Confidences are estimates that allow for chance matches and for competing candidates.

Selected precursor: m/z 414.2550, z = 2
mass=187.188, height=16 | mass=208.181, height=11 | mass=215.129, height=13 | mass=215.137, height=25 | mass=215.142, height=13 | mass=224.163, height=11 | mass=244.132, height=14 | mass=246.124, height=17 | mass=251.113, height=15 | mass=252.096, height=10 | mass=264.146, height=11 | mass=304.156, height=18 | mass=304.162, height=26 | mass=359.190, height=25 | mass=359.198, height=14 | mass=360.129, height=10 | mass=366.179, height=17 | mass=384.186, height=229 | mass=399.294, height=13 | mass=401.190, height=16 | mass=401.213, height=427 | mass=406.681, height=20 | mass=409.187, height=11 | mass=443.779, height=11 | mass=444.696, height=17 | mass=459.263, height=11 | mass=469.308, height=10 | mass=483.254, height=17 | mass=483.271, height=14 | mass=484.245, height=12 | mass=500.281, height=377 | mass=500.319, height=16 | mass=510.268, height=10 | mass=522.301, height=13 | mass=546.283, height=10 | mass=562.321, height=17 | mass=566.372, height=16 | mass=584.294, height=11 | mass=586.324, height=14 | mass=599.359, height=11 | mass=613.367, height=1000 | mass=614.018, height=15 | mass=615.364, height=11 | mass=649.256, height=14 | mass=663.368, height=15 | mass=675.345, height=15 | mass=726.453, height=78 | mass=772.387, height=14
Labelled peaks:
304.162: y2 +ER
401.213: y3 +P
500.281: y4 +V
613.367: y5 +I
726.453: y6 +L
215.137: b2 +TL
384.186: y3-NH3
483.254: y4-NH3
ID: TLIVPER, 99%
Mods: none | Formula: C37H66N10O11 | Monoisotopic mass: 826.4913 Da | Precursor mass error: +5.1 ppm | Neutral mass: 826.495 Da | Order not fixed by the main ion series: E6-R7

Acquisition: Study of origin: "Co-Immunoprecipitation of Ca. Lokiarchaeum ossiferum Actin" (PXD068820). Biological source: Candidatus Lokiarchaeum ossiferum. Sample conditions: material: formaldehyde-crosslinked cell lysate; treatment: IgG beads (control); extract: immunoprecipitation, on-bead digest. The sample was digested using trypsin. The instrument in this experiment was timsTOF HT.